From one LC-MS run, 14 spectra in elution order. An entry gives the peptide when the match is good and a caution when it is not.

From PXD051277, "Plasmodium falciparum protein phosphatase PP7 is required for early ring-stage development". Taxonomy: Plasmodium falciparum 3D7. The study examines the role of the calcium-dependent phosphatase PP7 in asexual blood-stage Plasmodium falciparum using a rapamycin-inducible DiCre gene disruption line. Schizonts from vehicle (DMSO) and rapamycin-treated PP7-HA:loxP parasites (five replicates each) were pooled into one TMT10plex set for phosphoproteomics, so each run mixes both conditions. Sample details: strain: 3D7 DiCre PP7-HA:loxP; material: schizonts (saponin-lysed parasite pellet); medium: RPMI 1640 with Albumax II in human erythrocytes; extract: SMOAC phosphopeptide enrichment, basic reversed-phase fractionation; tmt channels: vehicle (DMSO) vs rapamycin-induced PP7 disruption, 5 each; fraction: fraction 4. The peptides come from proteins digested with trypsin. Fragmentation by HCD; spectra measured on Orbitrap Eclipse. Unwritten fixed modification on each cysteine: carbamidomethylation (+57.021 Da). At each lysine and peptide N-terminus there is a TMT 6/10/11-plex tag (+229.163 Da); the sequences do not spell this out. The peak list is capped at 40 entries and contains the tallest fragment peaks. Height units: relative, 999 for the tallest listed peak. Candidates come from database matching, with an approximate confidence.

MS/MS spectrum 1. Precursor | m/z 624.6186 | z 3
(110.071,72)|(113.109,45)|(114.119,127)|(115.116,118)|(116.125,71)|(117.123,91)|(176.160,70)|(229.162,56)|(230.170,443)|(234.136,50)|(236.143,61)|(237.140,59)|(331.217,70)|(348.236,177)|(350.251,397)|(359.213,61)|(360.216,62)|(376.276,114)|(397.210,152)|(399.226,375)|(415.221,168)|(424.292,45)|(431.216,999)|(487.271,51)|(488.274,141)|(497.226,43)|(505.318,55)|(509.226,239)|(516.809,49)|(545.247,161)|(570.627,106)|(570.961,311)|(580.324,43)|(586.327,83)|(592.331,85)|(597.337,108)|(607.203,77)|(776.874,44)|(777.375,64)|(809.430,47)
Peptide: TNECY[+79.9663]SM[+15.9949]REK
ID confidence: weak
Not ruled out: TNECYS[+79.9663]M[+15.9949]REK - very weak
Localization is not certain.
Protein match: Protein DOP1 homolog PFC0245c (PFC0245c, O97239)
Identified fragments under the best match: 376.276 y_1 | 505.318 y_2 | 331.217 b_1 | 230.170 tag ion

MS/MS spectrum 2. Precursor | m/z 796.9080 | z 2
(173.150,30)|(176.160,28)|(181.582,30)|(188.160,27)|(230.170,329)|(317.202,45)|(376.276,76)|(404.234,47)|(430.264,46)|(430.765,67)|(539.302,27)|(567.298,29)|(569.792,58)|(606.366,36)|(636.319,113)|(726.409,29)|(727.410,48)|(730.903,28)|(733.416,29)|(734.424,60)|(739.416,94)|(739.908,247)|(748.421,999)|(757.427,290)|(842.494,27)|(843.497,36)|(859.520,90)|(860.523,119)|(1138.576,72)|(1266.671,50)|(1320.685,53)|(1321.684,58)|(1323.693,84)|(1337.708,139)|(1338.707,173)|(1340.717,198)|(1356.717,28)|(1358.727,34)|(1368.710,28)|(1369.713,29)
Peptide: SSYS[+79.9663]PRTEK
ID confidence: strong
Calculated monoisotopic mass: 1591.8013 Da
Share of listed intensity explained: 21%
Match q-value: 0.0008
Protein match: Uncharacterized protein (PF3D7_1036900, A0A143ZYL5)
Order not shown by the fragments: P5-R6, T7-E8
Identified fragments: 376.276 y_1 | 606.366 y_3 | 859.520 y_5 | 430.264 y_5^2 | 317.202 b_1 | 404.234 b_2 | 567.298 b_3 | 842.494 y_5-NH3 | 636.319 b_4-H3PO4 | 539.302 a_3 | 230.170 tag ion

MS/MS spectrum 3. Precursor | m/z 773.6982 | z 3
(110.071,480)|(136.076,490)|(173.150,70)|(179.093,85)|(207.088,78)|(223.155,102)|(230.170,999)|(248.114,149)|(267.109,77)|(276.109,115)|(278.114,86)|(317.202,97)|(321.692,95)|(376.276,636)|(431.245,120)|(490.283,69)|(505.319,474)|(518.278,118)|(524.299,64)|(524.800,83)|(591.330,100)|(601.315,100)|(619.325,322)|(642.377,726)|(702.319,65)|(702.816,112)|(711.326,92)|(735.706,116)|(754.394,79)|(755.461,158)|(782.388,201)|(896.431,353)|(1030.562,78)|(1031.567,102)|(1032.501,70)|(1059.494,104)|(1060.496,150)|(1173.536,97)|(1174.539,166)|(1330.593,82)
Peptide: SNSTYNYNS[+79.9663]SHIHEK
ID confidence: moderate
Not ruled out: SNSTYNYNSS[+79.9663]HIHEK - very weak
Localization is not certain.
Protein match: Multidrug resistance-associated protein 1 (PF3D7_0112200, Q9U0N4)
Identified fragments under the best match: 376.276 y_1 | 505.319 y_2 | 642.377 y_3 | 321.692 y_3^2 | 755.461 y_4 | 490.283 y_6^2 | 317.202 b_1 | 431.245 b_2 | 518.278 b_3 | 619.325 b_4 | 782.388 b_5 | 896.431 b_6 | 1059.494 b_7 | 1173.536 b_8 | 601.315 b_4-H2O | 591.330 a_4 | 754.394 a_5 | 267.109 HE internal | 278.114 YN internal | 110.071 imm. H | 136.076 imm. Y | 230.170 tag ion

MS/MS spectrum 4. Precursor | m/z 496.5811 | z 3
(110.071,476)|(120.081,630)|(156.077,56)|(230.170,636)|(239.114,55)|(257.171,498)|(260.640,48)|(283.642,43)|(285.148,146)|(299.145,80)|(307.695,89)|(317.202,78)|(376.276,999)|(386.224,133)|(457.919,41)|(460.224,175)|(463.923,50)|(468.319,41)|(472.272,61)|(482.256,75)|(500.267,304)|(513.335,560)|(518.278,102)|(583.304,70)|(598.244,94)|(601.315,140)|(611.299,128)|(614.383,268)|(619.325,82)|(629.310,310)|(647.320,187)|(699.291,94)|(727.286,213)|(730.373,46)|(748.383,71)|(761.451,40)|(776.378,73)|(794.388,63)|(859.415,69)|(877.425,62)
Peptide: SS[+79.9663]NEFTHK
ID confidence: strong
Calculated monoisotopic mass: 1486.7223 Da
Share of listed intensity explained: 77%
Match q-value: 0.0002
Protein match: P-type ATPase, putative (PF3D7_0319000, O77368)
Order not shown by the fragments: S2-N3
Identified fragments: 376.276 y_1 | 513.335 y_2 | 257.171 y_2^2 | 614.383 y_3 | 307.695 y_3^2 | 761.451 y_4 | 317.202 b_1 | 598.244 b_3 | 727.286 b_4 | 386.224 b_2-H3PO4 | 500.267 b_3-H3PO4 | 629.310 b_4-H3PO4 | 776.378 b_5-H3PO4 | 877.425 b_6-H3PO4 | 699.291 a_4 | 463.923 prec-H3PO4^3 | 239.114 TH internal | 110.071 imm. H | 120.081 imm. F | 230.170 tag ion

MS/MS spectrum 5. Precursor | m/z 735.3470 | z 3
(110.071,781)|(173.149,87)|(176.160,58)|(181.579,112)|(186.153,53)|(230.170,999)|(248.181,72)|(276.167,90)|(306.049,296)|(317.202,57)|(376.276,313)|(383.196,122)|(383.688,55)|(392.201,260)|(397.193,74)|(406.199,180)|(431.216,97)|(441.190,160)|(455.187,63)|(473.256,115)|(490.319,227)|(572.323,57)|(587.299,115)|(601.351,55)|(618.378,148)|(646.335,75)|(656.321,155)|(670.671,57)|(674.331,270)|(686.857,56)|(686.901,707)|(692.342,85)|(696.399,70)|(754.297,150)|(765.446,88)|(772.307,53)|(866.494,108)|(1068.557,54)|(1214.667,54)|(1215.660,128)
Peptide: SSS[+79.9663]NSHVESNTFQNK
ID confidence: weak
Not ruled out: SS[+79.9663]SNSHVESNTFQNK - weak
Localization is not certain.
Protein match: Uncharacterized protein (PF3D7_1353100, Q8IDG9)
Identified fragments under the best match: 376.276 y_1 | 490.319 y_2 | 618.378 y_3 | 765.446 y_4 | 866.494 y_5 | 317.202 b_1 | 772.307 b_5 | 455.187 b_6^2 | 601.351 y_3-NH3 | 473.256 b_3-H3PO4 | 587.299 b_4-H3PO4 | 674.331 b_5-H3PO4 | 754.297 b_5-H2O | 406.199 b_6-H3PO4^2 | 110.071 imm. H | 230.170 tag ion

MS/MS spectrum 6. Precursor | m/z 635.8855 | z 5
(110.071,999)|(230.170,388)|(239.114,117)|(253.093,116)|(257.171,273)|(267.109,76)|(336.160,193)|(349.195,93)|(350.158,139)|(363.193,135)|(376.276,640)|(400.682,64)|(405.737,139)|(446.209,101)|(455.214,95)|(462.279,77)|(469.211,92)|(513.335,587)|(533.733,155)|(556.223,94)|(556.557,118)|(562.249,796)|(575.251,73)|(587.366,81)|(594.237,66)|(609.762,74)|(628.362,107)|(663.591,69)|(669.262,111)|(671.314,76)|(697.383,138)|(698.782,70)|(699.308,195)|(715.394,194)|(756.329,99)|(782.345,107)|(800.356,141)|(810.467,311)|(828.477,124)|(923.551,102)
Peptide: CGDHTHETSCHDNSSSLILS[+79.9663]DHK
ID confidence: weak
Not ruled out: CGDHTHET[+79.9663]SCHDNSSSLILSDHK - very weak; CGDHTHETS[+79.9663]CHDNSSSLILSDHK - very weak
Localization is not certain.
Protein match: Cation diffusion facilitator family protein, putative (PF3D7_0715900, Q8IBU1)
Identified fragments under the best match: 376.276 y_1 | 513.335 y_2 | 257.171 y_2^2 | 628.362 y_3 | 562.249 b_3 | 699.308 b_4 | 350.158 b_4^2 | 800.356 b_5 | 400.682 b_5^2 | 469.211 b_6^2 | 533.733 b_7^2 | 556.223 b_12^3 | 594.237 b_13^3 | 697.383 y_4-H3PO4 | 349.195 y_4-H3PO4^2 | 810.467 y_5-H3PO4 | 405.737 y_5-H3PO4^2 | 446.209 y_5-NH3^2 | 923.551 y_6-H3PO4 | 462.279 y_6-H3PO4^2 | 782.345 b_5-H2O | 575.251 b_8-H2O^2 | 698.782 b_10-H2O^2 | 671.314 a_4 | 239.114 HT internal | 253.093 DH internal | 267.109 HE internal | 110.071 imm. H | 230.170 tag ion | 556.557 b_12^3 M+1

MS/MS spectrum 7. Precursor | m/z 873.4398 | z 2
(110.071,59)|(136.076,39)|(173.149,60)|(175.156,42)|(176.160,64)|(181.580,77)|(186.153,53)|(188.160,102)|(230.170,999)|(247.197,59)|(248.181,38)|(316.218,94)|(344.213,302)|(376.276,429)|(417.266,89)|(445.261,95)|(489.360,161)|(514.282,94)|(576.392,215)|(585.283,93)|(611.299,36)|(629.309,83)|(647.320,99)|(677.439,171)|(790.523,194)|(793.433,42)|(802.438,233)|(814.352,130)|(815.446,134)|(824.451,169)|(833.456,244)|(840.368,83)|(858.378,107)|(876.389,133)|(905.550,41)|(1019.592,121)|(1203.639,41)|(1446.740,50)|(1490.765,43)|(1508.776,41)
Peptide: NTS[+79.9663]DNDLTSLK
ID confidence: very strong
Calculated monoisotopic mass: 1744.8650 Da
Share of listed intensity explained: 64%
Protein match: AP2/ERF domain-containing protein PFD0985w (PFD0985w, Q8I1N6)
Order not shown by the fragments: S3-D4
Identified fragments: 376.276 y_1 | 489.360 y_2 | 576.392 y_3 | 677.439 y_4 | 790.523 y_5 | 905.550 y_6 | 1019.592 y_7 | 344.213 b_1 | 445.261 b_2 | 1203.639 y_9-H3PO4 | 514.282 b_3-H3PO4 | 629.309 b_4-H3PO4 | 858.378 b_6-H3PO4 | 316.218 a_1 | 417.266 a_2 | 824.451 prec-H3PO4^2 | 230.170 tag ion

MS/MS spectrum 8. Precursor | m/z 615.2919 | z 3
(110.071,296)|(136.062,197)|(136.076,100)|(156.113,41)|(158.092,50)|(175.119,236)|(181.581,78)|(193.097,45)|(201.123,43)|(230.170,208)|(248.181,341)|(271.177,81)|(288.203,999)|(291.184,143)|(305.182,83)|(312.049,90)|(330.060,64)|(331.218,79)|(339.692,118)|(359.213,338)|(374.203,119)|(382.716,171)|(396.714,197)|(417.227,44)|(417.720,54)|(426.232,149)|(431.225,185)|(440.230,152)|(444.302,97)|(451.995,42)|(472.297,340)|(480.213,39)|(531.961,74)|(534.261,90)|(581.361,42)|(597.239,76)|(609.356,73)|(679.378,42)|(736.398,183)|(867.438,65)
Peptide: ELHS[+79.9663]NSMGYIDIR
ID confidence: strong
Calculated monoisotopic mass: 1842.8538 Da
Share of listed intensity explained: 67%
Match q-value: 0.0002
Protein match: Uncharacterized protein (PF3D7_1359900, A0A5K1K916)
Order not shown by the fragments: S4-S6, Y9-D11
Identified fragments: 175.119 y_1 | 288.203 y_2 | 679.378 y_5 | 736.398 y_6 | 867.438 y_7 | 359.213 b_1 | 472.297 b_2 | 609.356 b_3 | 305.182 b_3^2 | 158.092 y_1-NH3 | 271.177 y_2-NH3 | 339.692 b_4-H3PO4^2 | 396.714 b_5-H3PO4^2 | 440.230 b_6-H3PO4^2 | 480.213 b_6-H2O^2 | 534.261 b_8-H3PO4^2 | 331.218 a_1 | 444.302 a_2 | 581.361 a_3 | 110.071 imm. H | 136.076 imm. Y | 230.170 tag ion

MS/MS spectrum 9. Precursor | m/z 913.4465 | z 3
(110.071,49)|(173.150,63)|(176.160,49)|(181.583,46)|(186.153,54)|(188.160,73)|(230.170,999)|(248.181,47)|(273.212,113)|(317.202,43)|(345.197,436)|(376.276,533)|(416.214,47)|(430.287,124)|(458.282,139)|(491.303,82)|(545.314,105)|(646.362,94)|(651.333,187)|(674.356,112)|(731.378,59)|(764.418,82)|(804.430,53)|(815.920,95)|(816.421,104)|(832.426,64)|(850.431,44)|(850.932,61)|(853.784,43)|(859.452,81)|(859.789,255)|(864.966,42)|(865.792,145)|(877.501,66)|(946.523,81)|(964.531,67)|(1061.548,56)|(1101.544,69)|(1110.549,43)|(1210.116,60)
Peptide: DISEGTM[+15.9949]NKEDS[+79.9663]LICDK
ID confidence: very strong
Calculated monoisotopic mass: 2737.3160 Da
Share of listed intensity explained: 67%
Protein match: Ubiquitin-like protein, putative (PF3D7_1132000, Q8II45)
Order not shown by the fragments: M7-S12
Identified fragments: 376.276 y_1 | 491.303 y_2 | 651.333 y_3 | 764.418 y_4 | 877.501 y_5 | 345.197 b_1 | 458.282 b_2 | 545.314 b_3 | 674.356 b_4 | 731.378 b_5 | 832.426 b_6 | 946.523 y_6-H3PO4 | 1061.548 y_7-H3PO4 | 317.202 a_1 | 430.287 a_2 | 646.362 a_4 | 804.430 a_6 | 230.170 tag ion

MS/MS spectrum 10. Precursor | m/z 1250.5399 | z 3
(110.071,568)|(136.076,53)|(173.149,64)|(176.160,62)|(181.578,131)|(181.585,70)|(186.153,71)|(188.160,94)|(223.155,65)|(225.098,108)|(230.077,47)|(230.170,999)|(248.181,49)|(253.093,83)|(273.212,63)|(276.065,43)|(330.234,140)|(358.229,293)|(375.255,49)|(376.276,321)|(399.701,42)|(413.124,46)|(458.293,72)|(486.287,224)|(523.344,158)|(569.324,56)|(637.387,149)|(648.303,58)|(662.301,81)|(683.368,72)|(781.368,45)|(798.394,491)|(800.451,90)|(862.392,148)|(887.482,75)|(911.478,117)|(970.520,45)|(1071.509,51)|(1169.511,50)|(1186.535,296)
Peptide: QQM[+15.9949]NDICDHINSDS[+79.9663]FIEDNNM[+15.9949]SYNFK
ID confidence: weak
Not ruled out: QQM[+15.9949]NDICDHINS[+79.9663]DSFIEDNNM[+15.9949]SYNFK - weak
Localization is not certain.
Protein match: Phosphopantetheine adenylyltransferase, putative (PF3D7_0704700, Q8IC23)
Identified fragments under the best match: 376.276 y_1 | 523.344 y_2 | 637.387 y_3 | 800.451 y_4 | 887.482 y_5 | 358.229 b_1 | 486.287 b_2 | 862.392 b_5 | 970.520 y_6-CH4SO | 569.324 b_3-CH4SO | 683.368 b_4-CH4SO | 798.394 b_5-CH4SO | 911.478 b_6-CH4SO | 1071.509 b_7-CH4SO | 1186.535 b_8-CH4SO | 330.234 a_1 | 458.293 a_2 | 413.124 CDH internal | 110.071 imm. H | 136.076 imm. Y | 230.170 tag ion

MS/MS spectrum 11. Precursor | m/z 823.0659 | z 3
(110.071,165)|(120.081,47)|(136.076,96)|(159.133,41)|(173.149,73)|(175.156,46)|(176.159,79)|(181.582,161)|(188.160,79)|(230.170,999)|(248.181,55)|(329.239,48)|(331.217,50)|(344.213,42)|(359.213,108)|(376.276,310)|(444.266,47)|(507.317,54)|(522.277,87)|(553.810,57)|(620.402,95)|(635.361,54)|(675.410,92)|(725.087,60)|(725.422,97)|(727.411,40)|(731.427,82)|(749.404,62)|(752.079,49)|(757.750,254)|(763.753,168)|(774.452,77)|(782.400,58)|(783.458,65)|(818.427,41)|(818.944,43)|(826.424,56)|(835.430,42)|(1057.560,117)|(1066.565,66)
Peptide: EYLNS[+79.9663]YS[+79.9663]KEDIMK
ID confidence: strong
Not ruled out: EYLNS[+79.9663]Y[+79.9663]SKEDIMK - very weak
Localization is not certain.
Calculated monoisotopic mass: 2466.1763 Da
Share of listed intensity explained: 47%
Protein match: Uncharacterized protein (PF3D7_0724100, Q8IBL1)
Order not shown by the fragments: S5-D10
Identified fragments under the best match: 376.276 y_1 | 507.317 y_2 | 620.402 y_3 | 359.213 b_1 | 522.277 b_2 | 635.361 b_3 | 749.404 b_4 | 727.411 y_8-H3PO4^2 | 818.427 b_5-H3PO4 | 331.217 a_1 | 136.076 imm. Y | 230.170 tag ion

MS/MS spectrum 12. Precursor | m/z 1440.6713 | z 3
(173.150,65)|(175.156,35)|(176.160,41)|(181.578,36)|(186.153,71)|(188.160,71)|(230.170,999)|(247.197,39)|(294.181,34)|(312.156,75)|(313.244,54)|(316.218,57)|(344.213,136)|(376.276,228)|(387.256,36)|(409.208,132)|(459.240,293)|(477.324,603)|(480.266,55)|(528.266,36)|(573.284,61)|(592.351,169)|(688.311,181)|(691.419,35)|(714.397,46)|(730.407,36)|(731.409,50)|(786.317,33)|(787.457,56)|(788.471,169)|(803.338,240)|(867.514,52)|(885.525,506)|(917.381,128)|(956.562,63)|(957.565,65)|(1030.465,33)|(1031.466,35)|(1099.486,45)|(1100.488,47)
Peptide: NDNDDNIS[+79.9663]LEELQKIDSDENDES[+79.9663]LAPPVDTK
ID confidence: weak
Not ruled out: NDNDDNIS[+79.9663]LEELQKIDS[+79.9663]DENDESLAPPVDTK - weak; NDNDDNISLEELQKIDS[+79.9663]DENDES[+79.9663]LAPPVDTK - very weak
Localization is not certain.
Protein match: Uncharacterized protein (PF3D7_0416200, Q8I1S5)
Identified fragments under the best match: 376.276 y_1 | 477.324 y_2 | 592.351 y_3 | 691.419 y_4 | 788.471 y_5 | 885.525 y_6 | 956.562 y_7 | 344.213 b_1 | 459.240 b_2 | 573.284 b_3 | 688.311 b_4 | 803.338 b_5 | 917.381 b_6 | 1030.465 b_7 | 867.514 y_6-H2O | 786.317 b_5-NH3 | 1099.486 b_8-H3PO4 | 316.218 a_1 | 294.181 PPV internal | 312.156 PVD internal | 409.208 PPVD internal | 230.170 tag ion | 957.565 y_7 M+1 | 1031.466 b_7 M+1 | 1100.488 b_8-H3PO4 M+1

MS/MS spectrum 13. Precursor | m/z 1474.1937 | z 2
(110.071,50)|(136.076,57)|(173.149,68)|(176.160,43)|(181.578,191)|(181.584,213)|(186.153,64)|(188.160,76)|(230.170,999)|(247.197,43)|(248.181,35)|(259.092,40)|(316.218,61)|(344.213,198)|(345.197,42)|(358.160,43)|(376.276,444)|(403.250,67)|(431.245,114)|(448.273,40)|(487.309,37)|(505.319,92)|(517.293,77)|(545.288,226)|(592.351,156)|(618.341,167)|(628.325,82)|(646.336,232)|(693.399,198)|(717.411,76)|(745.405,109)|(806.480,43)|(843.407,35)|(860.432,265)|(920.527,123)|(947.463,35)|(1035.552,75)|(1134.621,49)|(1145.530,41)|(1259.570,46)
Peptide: NSNTVDSS[+79.9663]ENVEEVVDNLTSEK
ID confidence: strong
Not ruled out: NSNTVDS[+79.9663]SENVEEVVDNLTSEK - very weak
Localization is not certain.
Calculated monoisotopic mass: 2946.3749 Da
Share of listed intensity explained: 82%
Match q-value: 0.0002
Protein match: KS1 protein (PF3D7_1441100, Q8IL59)
Order not shown by the fragments: S8-V14
Identified fragments under the best match: 376.276 y_1 | 505.319 y_2 | 592.351 y_3 | 693.399 y_4 | 806.480 y_5 | 920.527 y_6 | 1035.552 y_7 | 1134.621 y_8 | 344.213 b_1 | 431.245 b_2 | 545.288 b_3 | 646.336 b_4 | 745.405 b_5 | 860.432 b_6 | 947.463 b_7 | 487.309 y_2-H2O | 628.325 b_4-H2O | 843.407 b_6-NH3 | 1145.530 b_9-H3PO4 | 1259.570 b_10-H3PO4 | 316.218 a_1 | 403.250 a_2 | 517.293 a_3 | 618.341 a_4 | 717.411 a_5 | 259.092 EE internal | 358.160 VEE internal | 230.170 tag ion

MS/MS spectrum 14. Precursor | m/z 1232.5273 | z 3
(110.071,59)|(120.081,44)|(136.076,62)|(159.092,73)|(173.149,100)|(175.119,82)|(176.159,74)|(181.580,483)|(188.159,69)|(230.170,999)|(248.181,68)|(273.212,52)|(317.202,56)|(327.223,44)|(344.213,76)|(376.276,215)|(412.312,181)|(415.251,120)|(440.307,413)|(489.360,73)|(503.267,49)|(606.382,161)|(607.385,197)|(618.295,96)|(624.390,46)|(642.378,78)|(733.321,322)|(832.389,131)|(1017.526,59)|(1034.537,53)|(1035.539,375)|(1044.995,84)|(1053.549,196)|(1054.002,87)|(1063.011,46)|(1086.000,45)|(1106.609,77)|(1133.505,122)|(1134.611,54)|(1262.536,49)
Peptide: SGEDDVWDES[+79.9663]LNDFM[+15.9949]ELNKNSCS[+79.9663]LTR
ID confidence: very weak
Not ruled out: SGEDDVWDESLNDFM[+15.9949]ELNKNS[+79.9663]CS[+79.9663]LTR - very weak; SGEDDVWDES[+79.9663]LNDFM[+15.9949]ELNKNS[+79.9663]CSLTR - very weak; SGEDDVWDESLNDFM[+15.9949]ELNKNSCS[+79.9663]LT[+79.9663]R - very weak
Localization is not certain.
Identified fragments under the best match: 175.119 y_1 | 317.202 b_1 | 503.267 b_3 | 618.295 b_4 | 733.321 b_5 | 832.389 b_6 | 1133.505 b_8 | 1262.536 b_9 | 120.081 imm. F | 159.092 imm. W | 230.170 tag ion